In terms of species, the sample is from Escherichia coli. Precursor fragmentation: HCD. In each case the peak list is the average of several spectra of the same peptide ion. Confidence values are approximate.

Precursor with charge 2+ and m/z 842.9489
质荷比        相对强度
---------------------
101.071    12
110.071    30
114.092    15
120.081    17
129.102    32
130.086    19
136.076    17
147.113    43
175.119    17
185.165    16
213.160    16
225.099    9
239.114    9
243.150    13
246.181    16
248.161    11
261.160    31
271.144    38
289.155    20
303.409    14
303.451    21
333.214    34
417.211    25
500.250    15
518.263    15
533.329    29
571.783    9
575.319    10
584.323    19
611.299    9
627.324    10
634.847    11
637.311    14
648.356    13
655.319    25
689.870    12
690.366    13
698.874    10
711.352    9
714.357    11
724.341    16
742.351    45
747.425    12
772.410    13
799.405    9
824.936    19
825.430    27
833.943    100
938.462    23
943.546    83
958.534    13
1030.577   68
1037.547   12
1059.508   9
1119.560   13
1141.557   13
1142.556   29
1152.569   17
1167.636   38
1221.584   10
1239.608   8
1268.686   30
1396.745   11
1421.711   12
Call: [Acetyl]-VFQTHSPVVDSISVK
Est. probability: 0.99
Runners-up: none
Mods: acetylation on the N-terminus
Intensity explained: 78%
Backbone bonds with an ion: 13 of 14
Species: Escherichia coli
Order taken from the database: P7-V8
Peak labels: 101.07 (imm. Q), 110.07 (imm. H), 114.09 (a(1)), 120.08 (imm. F), 129.10 (y(1)-18), 130.09 (y(1)-17), 147.11 (y(1)), 225.10 (int. HS), 239.11 (int. TH), 246.18 (y(2)), 261.16 (a(2)), 271.14 (b(2)-18), 289.16 (b(2)), 333.21 (y(3)), 417.21 (b(3)), 500.25 (b(4)-18), 518.26 (b(4)), 533.33 (y(5)), 575.32 (y(11)-18(2+)), 584.32 (y(11)(2+)), 611.30 (b(11)-18(2+)), 627.32 (a(5)), 634.85 (y(12)(2+)), 637.31 (b(5)-18), 648.36 (y(6)), 655.32 (b(5)), 689.87 (y(13)-18(2+)), 690.37 (y(13)-17(2+)), 698.87 (y(13)(2+)), 711.35 (b(13)-18(2+)), 714.36 (a(6)), 724.34 (b(6)-18), 742.35 (b(6)), 747.43 (y(7)), 772.41 (y(14)(2+)), 833.94 (precursor-18(2+)), 943.55 (y(9)), 1030.58 (y(10)), 1037.55 (b(9)), 1152.57 (b(10)), 1167.64 (y(11)), 1221.58 (b(11)-18), 1239.61 (b(11)), 1268.69 (y(12)), 1396.75 (y(13)), 1421.71 (b(13)-18)